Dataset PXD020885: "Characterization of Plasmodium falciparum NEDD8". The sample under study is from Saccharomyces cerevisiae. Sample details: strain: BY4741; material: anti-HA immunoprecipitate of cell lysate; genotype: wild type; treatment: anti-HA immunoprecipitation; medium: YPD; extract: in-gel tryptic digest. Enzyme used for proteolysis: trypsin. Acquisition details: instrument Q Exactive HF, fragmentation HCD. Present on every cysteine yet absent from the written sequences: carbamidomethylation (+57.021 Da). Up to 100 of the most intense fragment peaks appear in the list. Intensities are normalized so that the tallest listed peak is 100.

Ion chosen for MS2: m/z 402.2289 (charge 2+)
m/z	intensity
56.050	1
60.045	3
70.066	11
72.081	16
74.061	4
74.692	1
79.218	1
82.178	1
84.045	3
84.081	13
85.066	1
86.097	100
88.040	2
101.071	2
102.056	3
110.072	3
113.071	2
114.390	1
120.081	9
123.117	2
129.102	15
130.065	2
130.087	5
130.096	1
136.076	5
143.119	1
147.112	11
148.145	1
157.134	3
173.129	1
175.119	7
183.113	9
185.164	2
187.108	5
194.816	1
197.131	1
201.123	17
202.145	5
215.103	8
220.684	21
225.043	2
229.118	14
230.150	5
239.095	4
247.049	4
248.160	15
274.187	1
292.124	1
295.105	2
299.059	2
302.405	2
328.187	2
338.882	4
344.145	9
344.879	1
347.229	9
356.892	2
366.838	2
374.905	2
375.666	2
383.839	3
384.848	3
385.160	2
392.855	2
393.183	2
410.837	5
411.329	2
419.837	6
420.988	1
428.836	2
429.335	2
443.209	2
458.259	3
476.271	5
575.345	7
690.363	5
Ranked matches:
1) LDVEVTK (secure)
Calculated monoisotopic mass: 802.4436 Da
Bond coverage: 6 of 6
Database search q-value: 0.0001
Protein match: DNA primase small subunit (PRI1, P10363)
Location: 313-319
Precursor neutral mass: 802.443 Da
Residues the ladder does not order: none
Fragment ions:
V immonium: 72.081
T immonium: 74.061
E-H2O immonium: 84.045
K-NH3 immonium: 84.081
L/I immonium: 86.097
D immonium: 88.040
E immonium: 102.056
y1-H2O: 129.102
y1-NH3: 130.087
y1: 147.112
internal DV-CO: 187.108
a2: 201.123
internal DV: 215.103
b2: 229.118
y2-H2O: 230.150
y2: 248.160
b3: 328.187
internal DVE: 344.145
y3: 347.229
y4-H2O: 458.259
y4: 476.271
y5: 575.345
y6: 690.363